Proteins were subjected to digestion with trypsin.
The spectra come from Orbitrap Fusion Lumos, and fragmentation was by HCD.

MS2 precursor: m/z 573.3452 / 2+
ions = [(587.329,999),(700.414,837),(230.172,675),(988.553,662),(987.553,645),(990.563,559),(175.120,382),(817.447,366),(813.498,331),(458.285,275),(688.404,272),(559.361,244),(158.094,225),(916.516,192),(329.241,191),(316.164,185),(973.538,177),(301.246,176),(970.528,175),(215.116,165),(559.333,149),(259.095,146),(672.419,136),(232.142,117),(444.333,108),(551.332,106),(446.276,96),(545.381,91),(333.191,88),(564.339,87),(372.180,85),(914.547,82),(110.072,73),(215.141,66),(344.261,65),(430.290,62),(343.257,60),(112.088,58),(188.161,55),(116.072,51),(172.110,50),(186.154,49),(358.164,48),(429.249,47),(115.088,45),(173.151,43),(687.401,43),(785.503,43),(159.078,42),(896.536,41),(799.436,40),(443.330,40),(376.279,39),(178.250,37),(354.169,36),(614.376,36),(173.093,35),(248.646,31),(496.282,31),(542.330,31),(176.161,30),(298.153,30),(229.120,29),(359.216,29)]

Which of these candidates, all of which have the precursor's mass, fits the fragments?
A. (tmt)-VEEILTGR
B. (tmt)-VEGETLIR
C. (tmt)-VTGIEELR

(tmt)-VEEILTGR, labeled A. Matched b and y ions: 13 for A, 5 for B and 4 for C.

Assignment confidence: high, 99%
Interpreted peaks: 175.12: y1; 232.14: y2; 333.19: y3; 446.28: y4; 559.36: y5; 688.40: y6; 817.45: y7; 329.24: b1; 458.29: b2; 587.33: b3; 700.41: b4; 813.50: b5; 914.55: b6; 158.09: y1-NH3; 215.12: y2-NH3; 316.16: y3-NH3; 429.25: y4-NH3; 542.33: y5-NH3; 799.44: y7-H2O; 896.54: b6-H2O; 301.25: a1; 430.29: a2; 559.33: a3; 672.42: a4; 785.50: a5; 564.34: precursor-H2O²⁺; 159.08: int TG; 215.14: int LT; 259.10: int EE; 354.17: int EEI-H2O; 372.18: int EEI; 112.09: Imm-R-NH3; 230.17: intact tag